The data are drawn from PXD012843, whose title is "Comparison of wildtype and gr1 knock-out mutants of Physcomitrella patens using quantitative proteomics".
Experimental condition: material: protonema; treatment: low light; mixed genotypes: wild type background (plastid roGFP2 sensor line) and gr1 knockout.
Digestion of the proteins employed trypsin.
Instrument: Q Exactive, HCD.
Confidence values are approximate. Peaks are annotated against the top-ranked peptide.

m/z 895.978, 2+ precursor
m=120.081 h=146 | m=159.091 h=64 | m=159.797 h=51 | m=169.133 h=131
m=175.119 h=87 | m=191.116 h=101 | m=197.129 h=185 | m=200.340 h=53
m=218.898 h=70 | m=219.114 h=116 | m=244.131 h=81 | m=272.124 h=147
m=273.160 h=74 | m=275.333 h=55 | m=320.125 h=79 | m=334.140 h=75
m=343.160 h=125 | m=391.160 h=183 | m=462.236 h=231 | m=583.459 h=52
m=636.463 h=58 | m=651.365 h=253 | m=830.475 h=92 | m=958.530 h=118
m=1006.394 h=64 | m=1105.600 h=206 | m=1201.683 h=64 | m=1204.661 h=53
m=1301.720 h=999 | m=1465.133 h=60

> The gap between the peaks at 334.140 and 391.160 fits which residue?
It works out to 57.020, which fits glycine (G) (residue mass 57.021).

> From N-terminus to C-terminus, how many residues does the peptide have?
16 residues long.

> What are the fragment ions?
y1 +R = 175.12; y7 = 830.48; y8 +Q = 958.53; y9 +F = 1105.60; y10 +V = 1204.66; y11 +P = 1301.72; y11++ = 651.37; b2 +AF = 219.11; b3 +D = 334.14; b4 +G = 391.16; a2 = 191.12; internal VP-CO = 169.13; internal VP = 197.13; internal DGV = 272.12; internal FDG = 320.13; internal DNL = 343.16; internal VFQS = 462.24; F immonium = 120.08

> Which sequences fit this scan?
AFDGVPVFQSDNLILR
Confidence in the match: 99%